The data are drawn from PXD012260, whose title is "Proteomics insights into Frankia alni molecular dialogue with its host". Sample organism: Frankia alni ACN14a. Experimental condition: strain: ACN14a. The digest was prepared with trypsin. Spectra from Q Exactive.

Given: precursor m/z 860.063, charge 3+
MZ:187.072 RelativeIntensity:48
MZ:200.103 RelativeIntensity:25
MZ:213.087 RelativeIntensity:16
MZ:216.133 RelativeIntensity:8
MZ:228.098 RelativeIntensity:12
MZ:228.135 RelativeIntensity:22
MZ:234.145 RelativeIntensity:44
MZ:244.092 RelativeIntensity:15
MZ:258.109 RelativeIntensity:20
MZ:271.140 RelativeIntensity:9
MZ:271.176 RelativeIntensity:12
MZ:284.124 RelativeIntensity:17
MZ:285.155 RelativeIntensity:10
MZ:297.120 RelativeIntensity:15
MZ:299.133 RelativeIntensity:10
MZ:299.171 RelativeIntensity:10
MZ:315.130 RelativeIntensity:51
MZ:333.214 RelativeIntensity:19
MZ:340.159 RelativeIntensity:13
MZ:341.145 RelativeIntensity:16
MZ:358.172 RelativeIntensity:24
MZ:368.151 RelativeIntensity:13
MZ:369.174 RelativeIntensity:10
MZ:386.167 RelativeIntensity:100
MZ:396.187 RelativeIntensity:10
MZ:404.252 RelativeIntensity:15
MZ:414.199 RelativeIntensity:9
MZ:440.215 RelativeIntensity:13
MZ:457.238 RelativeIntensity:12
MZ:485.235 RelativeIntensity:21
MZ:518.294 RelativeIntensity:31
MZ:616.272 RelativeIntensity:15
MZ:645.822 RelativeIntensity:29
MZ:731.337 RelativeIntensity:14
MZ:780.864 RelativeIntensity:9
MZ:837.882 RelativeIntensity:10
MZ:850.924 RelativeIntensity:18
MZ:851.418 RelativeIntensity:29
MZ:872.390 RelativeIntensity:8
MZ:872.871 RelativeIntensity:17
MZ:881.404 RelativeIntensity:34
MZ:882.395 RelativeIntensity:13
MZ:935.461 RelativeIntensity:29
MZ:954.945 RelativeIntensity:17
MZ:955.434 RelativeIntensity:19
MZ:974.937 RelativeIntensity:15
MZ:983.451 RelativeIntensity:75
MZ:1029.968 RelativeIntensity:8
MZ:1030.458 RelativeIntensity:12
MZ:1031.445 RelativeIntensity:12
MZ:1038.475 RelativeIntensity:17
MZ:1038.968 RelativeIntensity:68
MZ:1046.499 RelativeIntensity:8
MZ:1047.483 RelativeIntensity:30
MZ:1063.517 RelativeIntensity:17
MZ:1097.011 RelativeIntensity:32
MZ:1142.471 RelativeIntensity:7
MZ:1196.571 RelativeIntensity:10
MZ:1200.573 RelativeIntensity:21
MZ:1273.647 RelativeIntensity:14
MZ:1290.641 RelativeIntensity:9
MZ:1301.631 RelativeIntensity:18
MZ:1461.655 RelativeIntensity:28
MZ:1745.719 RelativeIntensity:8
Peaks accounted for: 234.145 is y2, 333.214 is y3, 404.252 is y4, 518.294 is y5, 935.461 is y9, 1063.517 is y10, 1200.573 is y11, 1301.631 is y12, 1461.655 is y13, 731.337 is y13^2, 780.864 is y14^2, 837.882 is y15^2, 881.404 is y16^2, 954.945 is y17^2, 983.451 is y18^2, 1047.483 is y19^2, 1097.011 is y20^2, 1196.571 is y23^2, 187.072 is b2, 258.109 is b3, 315.130 is b4, 386.167 is b5, 485.235 is b6, 216.133 is y2-18, 1046.499 is y10-17, 872.390 is y16-18^2, 974.937 is y18-17^2, 1038.475 is y19-18^2, 1038.968 is y19-17^2, 297.120 is b4-18, 358.172 is a5, 457.238 is a6, 200.103 is AAG internal, 228.135 is VQ internal, 271.140 is AAGA internal, 285.155 is VQG internal, 299.171 is AVQ internal
Candidate: DAAGAVQGFSNVC[Carbamidomethyl]THQGC[Carbamidomethyl]TVNAVSK - 99%
Chemical formula: C105H168N34O38S2
Calculated mass: 2577.1700 Da
Matched intensity: 71%
From protein: Cytochrome bc1 complex Rieske iron-sulfur subunit (FRAAL1604, Q0RQB7)
Organism: Frankia alni
Observed mass: 2577.167 Da
Residues whose order the peaks leave open: D1-A2, G17-V20, S24-K25